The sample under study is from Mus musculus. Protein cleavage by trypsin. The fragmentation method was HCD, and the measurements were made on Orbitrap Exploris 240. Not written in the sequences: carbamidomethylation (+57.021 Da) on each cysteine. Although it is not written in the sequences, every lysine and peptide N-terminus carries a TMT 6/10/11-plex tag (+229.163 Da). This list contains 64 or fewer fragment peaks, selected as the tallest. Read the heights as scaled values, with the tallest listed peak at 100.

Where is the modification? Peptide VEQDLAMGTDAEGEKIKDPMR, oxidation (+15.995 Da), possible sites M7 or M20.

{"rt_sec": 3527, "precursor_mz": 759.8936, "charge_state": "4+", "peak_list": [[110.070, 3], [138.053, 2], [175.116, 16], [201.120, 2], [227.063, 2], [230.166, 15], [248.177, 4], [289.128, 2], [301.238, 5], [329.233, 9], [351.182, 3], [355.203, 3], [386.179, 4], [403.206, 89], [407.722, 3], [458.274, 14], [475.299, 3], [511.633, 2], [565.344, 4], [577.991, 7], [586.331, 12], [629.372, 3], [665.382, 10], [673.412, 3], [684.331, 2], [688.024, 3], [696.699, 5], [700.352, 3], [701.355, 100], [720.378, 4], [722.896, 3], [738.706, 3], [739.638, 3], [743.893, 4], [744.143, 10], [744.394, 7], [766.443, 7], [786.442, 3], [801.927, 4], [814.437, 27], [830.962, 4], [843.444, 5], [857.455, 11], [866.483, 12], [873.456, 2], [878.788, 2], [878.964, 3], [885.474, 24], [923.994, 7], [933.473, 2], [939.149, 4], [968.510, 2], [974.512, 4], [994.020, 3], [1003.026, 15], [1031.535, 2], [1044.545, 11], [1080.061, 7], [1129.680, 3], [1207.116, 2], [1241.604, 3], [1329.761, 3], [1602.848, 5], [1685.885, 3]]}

M7 carries the modification: VEQDLAM(+15.99)GTDAEGEKIKDPMR. With the modification on M7 there is a fit to y3 at 403.206, y11(2+) at 866.483 and y14(2+) at 1003.026; with it on M20 there is not.

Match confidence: 0.99
Matched peaks:
175.116,y1
403.206,y3
673.412,y7(2+)
766.443,y9(2+)
830.962,y10(2+)
866.483,y11(2+)
577.991,y11(3+)
923.994,y12(2+)
974.512,y13(2+)
1003.026,y14(2+)
329.233,b1
458.274,b2
586.331,b3
701.355,b4
814.437,b5
885.474,b6
878.788,b18(3+)
289.128,y2-17
386.179,y3-17
994.020,y14-18(2+)
684.331,b4-17
968.510,b7-64
1241.604,b10-64
301.238,a1
786.442,a5
743.893,p-64(4+)
230.166,whole tag
744.143,p-64(4+) M+1
744.394,p-64(4+) M+2